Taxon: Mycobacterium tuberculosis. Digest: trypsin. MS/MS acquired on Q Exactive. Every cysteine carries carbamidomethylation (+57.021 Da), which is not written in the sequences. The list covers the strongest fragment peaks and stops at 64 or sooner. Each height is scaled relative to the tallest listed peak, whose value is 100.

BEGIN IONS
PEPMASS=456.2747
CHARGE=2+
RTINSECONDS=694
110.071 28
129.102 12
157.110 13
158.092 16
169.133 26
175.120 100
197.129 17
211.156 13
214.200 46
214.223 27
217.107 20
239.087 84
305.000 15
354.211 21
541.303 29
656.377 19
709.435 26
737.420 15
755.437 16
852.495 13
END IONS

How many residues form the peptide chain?
Its length is 8 residues.

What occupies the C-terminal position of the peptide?
It is arginine (R).

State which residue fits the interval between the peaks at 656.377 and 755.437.
gap=99.060; residue=valine (V); residue mass=99.068

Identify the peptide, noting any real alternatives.
RVSPTPVR 99%

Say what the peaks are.
y1 (175.120) | b5 (541.303) | a7 (709.435) | y3-NH3 (354.211) | y6 (656.377) | y7 (755.437) | y1-NH3 (158.092) | b7 (737.420)